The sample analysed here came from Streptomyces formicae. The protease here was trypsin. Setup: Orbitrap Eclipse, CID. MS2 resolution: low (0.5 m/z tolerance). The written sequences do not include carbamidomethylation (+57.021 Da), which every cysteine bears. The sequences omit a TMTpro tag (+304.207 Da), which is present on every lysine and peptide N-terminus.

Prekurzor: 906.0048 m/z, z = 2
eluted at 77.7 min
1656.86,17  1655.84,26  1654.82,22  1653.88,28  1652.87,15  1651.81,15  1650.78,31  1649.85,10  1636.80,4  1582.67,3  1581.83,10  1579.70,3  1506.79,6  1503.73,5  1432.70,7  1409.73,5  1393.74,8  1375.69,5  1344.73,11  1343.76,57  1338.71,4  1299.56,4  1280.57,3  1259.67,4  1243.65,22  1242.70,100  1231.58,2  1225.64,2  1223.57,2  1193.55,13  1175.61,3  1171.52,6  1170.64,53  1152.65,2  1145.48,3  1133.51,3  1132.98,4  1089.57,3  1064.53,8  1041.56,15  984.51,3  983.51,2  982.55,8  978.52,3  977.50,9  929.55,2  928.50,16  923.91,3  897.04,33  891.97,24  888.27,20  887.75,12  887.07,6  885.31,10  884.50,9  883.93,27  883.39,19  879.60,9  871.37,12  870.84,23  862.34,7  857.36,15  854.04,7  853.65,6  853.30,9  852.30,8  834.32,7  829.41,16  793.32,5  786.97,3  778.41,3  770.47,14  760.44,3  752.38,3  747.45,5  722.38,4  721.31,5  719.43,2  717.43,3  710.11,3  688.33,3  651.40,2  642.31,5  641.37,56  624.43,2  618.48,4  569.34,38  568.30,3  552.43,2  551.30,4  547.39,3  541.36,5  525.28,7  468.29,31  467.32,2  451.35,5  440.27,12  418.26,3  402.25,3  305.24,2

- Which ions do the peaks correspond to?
  y4 402.25
y7 +PAA 641.37
y8 +E 770.47
y9 +I 883.39
y10 +V 982.55
y12 +PY 1242.70
y13 +T 1343.76
b1 +Y 468.29
b2 +T 569.34
b4 +PY 829.41
b5 +V 928.50
b6 +I 1041.56
b7 +E 1170.64
b9 +PA 1338.71
b10 +A 1409.73
b13 +GLG 1636.80
y7-NH3 624.43
y8-H2O 752.38
y12-NH3 1225.64
b2-H2O 551.30
b7-H2O 1152.65
a1 440.27
a2 541.36
parent-H2O^2+ 897.04
y7 iso1 642.31
b5 iso1 929.55
y10 iso1 983.51
b7 iso1 1171.52
y12 iso1 1243.65
y13 iso1 1344.73

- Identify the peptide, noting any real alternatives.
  {"YTPYVIEPAAGLGR": "99%"}